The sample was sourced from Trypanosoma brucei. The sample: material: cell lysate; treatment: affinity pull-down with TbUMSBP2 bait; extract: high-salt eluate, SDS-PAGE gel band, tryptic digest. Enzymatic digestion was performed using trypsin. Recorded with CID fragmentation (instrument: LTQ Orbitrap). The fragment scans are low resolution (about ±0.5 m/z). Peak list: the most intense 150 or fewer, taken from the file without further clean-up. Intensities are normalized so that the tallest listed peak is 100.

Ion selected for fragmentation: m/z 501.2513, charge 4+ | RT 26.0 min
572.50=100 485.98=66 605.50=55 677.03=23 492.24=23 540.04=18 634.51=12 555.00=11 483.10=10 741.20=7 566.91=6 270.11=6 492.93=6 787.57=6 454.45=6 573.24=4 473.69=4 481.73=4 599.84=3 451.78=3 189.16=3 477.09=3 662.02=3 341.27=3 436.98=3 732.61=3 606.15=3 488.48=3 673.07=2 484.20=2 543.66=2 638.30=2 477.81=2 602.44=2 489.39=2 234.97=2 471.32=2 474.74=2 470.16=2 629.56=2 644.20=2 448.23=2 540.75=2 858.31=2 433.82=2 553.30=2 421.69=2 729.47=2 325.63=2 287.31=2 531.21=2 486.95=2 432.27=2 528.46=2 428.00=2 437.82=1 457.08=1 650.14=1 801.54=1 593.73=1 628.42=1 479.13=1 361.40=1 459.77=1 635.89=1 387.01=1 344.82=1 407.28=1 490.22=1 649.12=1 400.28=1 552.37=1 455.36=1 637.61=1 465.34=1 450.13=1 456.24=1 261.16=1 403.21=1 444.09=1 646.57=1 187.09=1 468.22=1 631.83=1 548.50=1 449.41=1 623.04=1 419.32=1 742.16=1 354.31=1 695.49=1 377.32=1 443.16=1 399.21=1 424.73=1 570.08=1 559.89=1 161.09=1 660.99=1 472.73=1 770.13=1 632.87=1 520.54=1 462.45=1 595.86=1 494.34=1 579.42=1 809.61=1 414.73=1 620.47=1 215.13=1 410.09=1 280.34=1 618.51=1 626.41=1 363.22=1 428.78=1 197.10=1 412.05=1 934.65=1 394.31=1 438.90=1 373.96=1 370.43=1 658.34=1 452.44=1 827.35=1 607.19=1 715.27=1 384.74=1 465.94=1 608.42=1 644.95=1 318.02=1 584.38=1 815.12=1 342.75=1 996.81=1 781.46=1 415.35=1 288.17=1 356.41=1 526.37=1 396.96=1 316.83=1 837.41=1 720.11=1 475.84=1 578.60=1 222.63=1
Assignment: TSVPHQPFYAGEDELRR
Match confidence: firm
PTMs: none
Elemental formula: C88H132N26O28
Calculated monoisotopic mass: 2000.9704 Da
Error: +2.8 ppm
Matched intensity: 44%
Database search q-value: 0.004
Protein: Uncharacterized protein (Tb03.25B21.124, Q57XJ6)
Position in protein: 323-339
Neutral mass: 2000.976 Da
Order not fixed by the main ion series: H5-Q6, P7-F8, Y9-D13, E14-R17
Peak annotations:
  189.16 b2
  270.11 b3-H2O
  540.04 y13^3+
  555.00 y9^2+
  572.50 y14^3+
  573.24 y4
  605.50 y15^3+
  634.51 y16^3+
  677.03 y11^2+